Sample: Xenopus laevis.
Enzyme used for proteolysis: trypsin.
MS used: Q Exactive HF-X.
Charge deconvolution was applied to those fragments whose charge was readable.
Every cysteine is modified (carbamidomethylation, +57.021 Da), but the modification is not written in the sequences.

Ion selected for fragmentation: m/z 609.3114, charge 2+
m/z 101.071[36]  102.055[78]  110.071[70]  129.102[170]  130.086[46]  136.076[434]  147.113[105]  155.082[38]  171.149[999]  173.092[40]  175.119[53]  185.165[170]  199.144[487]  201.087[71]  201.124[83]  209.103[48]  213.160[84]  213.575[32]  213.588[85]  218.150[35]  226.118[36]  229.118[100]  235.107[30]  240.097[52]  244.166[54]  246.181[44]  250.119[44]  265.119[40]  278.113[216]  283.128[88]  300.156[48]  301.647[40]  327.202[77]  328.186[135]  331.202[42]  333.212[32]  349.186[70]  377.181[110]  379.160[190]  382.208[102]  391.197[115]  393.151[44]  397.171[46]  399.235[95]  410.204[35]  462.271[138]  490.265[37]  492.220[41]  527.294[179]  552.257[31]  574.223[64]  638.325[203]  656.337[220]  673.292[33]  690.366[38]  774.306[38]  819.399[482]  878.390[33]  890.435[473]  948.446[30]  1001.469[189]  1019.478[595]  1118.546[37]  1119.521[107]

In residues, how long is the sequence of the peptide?
Residue count: 10.

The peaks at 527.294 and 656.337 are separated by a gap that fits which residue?
The gap equals 129.043 and corresponds to glutamate (E), which has a residue mass of 129.043.

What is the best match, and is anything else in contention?
1. VVEAYEQH[Oxidation]VK (0.90)

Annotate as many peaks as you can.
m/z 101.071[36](imm Q)  102.055[78](imm E)  110.071[70](imm H)  129.102[170](y1-H2O)  130.086[46](y1-NH3)  136.076[434](imm Y)  147.113[105](y1)  155.082[38](unassigned)  171.149[999](a2)  173.092[40](internal-EA-CO)  175.119[53](unassigned)  185.165[170](unassigned)  199.144[487](b2)  201.087[71](internal-EA)  201.124[83](internal-VE-CO)  209.103[48](unassigned)  213.160[84](unassigned)  213.575[32](unassigned)  213.588[85](unassigned)  218.150[35](unassigned)  226.118[36](unassigned)  229.118[100](internal-VE)  235.107[30](internal-AY)  240.097[52](unassigned)  244.166[54](unassigned)  246.181[44](y2)  250.119[44](unassigned)  265.119[40](unassigned)  278.113[216](unassigned)  283.128[88](unassigned)  300.156[48](internal-VEA)  301.647[40](unassigned)  327.202[77](unassigned)  328.186[135](b3)  331.202[42](unassigned)  333.212[32](unassigned)  349.186[70](unassigned)  377.181[110](unassigned)  379.160[190](unassigned)  382.208[102](y3-NH3)  391.197[115](unassigned)  393.151[44](unassigned)  397.171[46](unassigned)  399.235[95](y3)  410.204[35](y6++)  462.271[138](unassigned)  490.265[37](unassigned)  492.220[41](unassigned)  527.294[179](y4)  552.257[31](unassigned)  574.223[64](internal-YEQH[Oxidation])  638.325[203](y5-H2O)  656.337[220](y5)  673.292[33](unassigned)  690.366[38](unassigned)  774.306[38](unassigned)  819.399[482](unassigned)  878.390[33](unassigned)  890.435[473](y7)  948.446[30](unassigned)  1001.469[189](y8-H2O)  1019.478[595](y8)  1118.546[37](y9)  1119.521[107](unassigned)

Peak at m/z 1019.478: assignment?
m/z 1019.478: y8, the last 8 residues (EAYEQHVK), charge 1+.